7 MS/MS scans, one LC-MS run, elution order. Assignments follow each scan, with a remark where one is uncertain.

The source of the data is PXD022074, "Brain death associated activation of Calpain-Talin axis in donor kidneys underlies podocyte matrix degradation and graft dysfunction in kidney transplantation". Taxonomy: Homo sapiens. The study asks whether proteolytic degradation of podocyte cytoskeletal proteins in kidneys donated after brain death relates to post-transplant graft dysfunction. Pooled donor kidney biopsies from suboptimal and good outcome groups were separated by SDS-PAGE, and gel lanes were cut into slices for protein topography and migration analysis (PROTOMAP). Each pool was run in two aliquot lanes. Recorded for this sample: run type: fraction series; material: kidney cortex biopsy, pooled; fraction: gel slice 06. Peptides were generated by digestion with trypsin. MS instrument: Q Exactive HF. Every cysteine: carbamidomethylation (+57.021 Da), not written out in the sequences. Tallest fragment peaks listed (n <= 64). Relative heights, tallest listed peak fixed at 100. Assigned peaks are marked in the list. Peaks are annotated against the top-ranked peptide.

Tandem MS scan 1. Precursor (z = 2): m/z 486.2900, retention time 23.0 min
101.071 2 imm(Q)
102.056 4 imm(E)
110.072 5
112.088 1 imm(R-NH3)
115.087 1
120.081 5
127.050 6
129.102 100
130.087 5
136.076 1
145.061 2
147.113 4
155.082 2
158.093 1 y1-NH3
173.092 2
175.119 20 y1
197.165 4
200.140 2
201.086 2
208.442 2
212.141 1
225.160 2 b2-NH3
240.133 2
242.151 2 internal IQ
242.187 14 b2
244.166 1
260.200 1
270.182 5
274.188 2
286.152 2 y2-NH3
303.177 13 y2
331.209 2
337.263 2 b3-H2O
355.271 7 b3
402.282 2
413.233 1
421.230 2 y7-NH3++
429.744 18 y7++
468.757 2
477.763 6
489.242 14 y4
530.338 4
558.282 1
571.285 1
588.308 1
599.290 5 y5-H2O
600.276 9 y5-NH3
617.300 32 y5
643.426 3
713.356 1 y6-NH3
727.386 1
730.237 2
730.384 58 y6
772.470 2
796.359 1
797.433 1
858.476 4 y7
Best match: LKIQGEQR
Reliability: 90%
Alternative assignments: nothing close
Modified residues: none
Chemical formula: C41H74N14O13
Stretches of unproven order: G5-E6

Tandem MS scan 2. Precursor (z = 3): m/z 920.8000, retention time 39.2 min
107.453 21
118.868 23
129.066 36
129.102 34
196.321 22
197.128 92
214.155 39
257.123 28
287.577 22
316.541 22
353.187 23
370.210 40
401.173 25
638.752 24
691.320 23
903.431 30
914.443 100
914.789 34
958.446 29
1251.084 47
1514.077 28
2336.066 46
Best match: unidentified

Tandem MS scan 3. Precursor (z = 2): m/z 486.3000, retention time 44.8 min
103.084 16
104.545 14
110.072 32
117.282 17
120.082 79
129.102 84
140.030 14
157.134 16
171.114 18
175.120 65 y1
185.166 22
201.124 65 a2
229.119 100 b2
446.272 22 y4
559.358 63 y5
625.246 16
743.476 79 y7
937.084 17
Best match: VEAILLASR
Reliability: 75%
Alternative assignments: nothing close

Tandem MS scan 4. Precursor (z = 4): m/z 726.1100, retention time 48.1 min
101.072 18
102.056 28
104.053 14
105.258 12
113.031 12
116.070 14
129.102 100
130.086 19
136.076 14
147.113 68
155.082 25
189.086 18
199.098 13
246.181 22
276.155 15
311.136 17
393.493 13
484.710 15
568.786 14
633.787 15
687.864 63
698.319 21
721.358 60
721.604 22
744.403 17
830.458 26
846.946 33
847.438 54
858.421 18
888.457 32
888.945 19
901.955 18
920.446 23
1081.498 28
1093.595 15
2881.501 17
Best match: unassigned

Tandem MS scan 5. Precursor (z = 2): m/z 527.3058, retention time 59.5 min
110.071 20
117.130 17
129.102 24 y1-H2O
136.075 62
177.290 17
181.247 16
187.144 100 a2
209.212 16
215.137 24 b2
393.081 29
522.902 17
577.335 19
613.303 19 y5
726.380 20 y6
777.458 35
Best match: TLLLMSFTK
Reliability: 85%
Alternative assignments: nothing close
Modified residues: none
Chemical formula: C49H84N10O13S
Stretches of unproven order: T1-L2, M5-K9

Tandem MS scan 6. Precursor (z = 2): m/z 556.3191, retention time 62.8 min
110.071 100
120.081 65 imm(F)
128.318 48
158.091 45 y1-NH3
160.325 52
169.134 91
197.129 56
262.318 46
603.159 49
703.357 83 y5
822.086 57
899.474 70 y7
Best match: VLPVFYFAR
Reliability: 70%
Alternative assignments: nothing close

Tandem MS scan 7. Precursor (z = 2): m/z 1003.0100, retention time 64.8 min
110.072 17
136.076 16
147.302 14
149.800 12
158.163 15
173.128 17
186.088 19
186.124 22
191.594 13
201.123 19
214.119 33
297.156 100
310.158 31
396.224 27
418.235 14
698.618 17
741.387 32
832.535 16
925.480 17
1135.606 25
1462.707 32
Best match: no peptide assigned